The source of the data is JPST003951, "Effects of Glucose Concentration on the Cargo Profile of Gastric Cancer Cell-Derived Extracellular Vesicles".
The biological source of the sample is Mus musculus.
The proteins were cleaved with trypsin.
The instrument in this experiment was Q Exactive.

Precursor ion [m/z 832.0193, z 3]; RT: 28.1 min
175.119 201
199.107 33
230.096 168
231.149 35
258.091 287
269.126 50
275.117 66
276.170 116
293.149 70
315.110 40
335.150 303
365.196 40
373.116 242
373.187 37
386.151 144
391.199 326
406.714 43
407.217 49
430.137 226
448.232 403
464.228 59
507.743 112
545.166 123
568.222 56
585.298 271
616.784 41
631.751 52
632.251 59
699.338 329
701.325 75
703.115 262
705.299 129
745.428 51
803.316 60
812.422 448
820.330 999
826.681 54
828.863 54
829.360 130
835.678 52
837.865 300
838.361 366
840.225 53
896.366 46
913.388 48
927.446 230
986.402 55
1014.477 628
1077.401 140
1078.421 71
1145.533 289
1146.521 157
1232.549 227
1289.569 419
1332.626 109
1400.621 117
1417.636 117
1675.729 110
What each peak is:
175.12  y1 +R
335.15  y2 +C[Carbamidomethyl]
448.23  y3 +I
585.30  y4 +H
293.15  y4++
699.34  y5 +N
812.42  y6 +L
406.71  y6++
927.45  y7 +D
464.23  y7++
1014.48  y8 +S
507.74  y8++
1145.53  y9 +M
1232.55  y10 +S
616.78  y10++
1289.57  y11 +G
1417.64  y12 +Q
837.87  y14++ +PC[Carbamidomethyl]
276.17  b2 +KF
391.20  b3 +D
705.30  b6 +GPC[Carbamidomethyl]
820.33  b7 +D
1077.40  b9 +PC[Carbamidomethyl]
631.75  b11++ +QG
1400.62  y12-NH3
828.86  y14-H2O++
829.36  y14-NH3++
373.19  b3-H2O
803.32  b7-NH3
230.10  internal PC[Carbamidomethyl]-CO
258.09  internal PC[Carbamidomethyl]
315.11  internal GPC[Carbamidomethyl]
365.20  internal LNH
373.12  internal PC[Carbamidomethyl]D
386.15  internal PC[Carbamidomethyl]Q
430.14  internal DGPC[Carbamidomethyl]
632.25  b11++ isotope
838.36  y14++ isotope
Candidate sequences:
1. KFDGPC[Carbamidomethyl]DPC[Carbamidomethyl]QGSMSDLNHIC[Carbamidomethyl]R, 99%
Modified residues: carbamidomethylation on C6, carbamidomethylation on C9 and carbamidomethylation on C20
Elemental formula: C100H156N32O35S4
Monoisotopic mass: 2493.0294 Da
Mass error: +2.7 ppm
From protein: Agrin (Agrn, A2ASQ1)
Taxon: Mus musculus
Order taken from the database: K1-F2, G4-C6, P8-C9